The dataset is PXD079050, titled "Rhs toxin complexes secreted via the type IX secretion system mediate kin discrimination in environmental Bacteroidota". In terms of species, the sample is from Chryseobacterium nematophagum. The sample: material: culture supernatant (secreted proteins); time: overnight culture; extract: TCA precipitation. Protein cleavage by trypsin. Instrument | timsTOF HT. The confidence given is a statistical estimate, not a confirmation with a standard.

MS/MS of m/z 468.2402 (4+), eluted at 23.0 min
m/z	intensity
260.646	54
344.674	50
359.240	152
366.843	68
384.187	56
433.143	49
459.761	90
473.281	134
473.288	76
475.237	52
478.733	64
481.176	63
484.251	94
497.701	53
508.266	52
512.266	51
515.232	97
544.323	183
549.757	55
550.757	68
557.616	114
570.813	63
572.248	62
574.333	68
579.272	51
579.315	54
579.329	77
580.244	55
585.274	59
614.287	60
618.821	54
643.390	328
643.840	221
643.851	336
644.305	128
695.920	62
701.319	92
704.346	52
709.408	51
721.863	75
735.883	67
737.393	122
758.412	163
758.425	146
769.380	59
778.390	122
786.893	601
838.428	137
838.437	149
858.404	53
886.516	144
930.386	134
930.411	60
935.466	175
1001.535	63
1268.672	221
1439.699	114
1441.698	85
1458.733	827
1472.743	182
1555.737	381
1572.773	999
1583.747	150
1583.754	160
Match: TVPNGDERDKDVANAIR
Conf.: very high
Alternatives: -
Mass error: -1.3 ppm; Matched intensity: 54%; Precursor neutral mass: 1868.932 Da; Residues whose order the peaks leave open: T1-P3, G5-D6, A15-R17
Assigned peaks:
359.240	y3
473.281	y4
544.323	y5
570.813	y10-NH3 2+
579.329	y10 2+
614.287	b11 2+
643.390	y6
643.840	y11 2+
758.412	y7
778.390	y14-NH3 2+
786.893	y14 2+
886.516	y8
1001.535	y9
1268.672	y11-H2O
1441.698	y13-NH3
1458.733	y13
1555.737	y14-NH3
1572.773	y14